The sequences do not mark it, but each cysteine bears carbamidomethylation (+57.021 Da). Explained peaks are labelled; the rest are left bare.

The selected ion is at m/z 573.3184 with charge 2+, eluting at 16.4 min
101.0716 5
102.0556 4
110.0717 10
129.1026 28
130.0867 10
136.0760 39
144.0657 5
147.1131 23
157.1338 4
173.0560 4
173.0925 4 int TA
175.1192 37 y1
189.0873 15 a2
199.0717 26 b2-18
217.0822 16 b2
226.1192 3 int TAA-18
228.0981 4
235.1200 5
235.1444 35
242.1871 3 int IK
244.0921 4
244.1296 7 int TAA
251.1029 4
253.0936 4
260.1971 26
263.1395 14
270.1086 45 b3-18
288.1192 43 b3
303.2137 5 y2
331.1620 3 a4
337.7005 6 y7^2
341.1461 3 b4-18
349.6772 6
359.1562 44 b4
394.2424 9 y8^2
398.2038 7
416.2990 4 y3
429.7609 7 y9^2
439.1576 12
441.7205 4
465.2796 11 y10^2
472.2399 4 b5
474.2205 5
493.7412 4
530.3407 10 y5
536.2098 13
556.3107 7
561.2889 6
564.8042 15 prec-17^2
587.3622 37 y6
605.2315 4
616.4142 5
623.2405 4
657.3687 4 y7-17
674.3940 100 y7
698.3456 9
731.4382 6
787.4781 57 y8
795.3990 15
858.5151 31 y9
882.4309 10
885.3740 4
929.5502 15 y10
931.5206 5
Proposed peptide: DTAALSGGGIKR [firm]
Monoisotopic mass: 1144.6200 Da
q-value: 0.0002
From protein: Sorting nexin-2 (LOC116297462, A0A6P8IA27)
Position in protein: 246-257
Measured neutral mass: 1144.622 Da
Residues whose order the peaks leave open: D1-T2

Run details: This sample is of Actinia fragacea origin. Conditions of this sample: extract: SDT buffer protein extract, trypsin digest. The peptides come from proteins digested with trypsin. Setup: Q Exactive HF, HCD.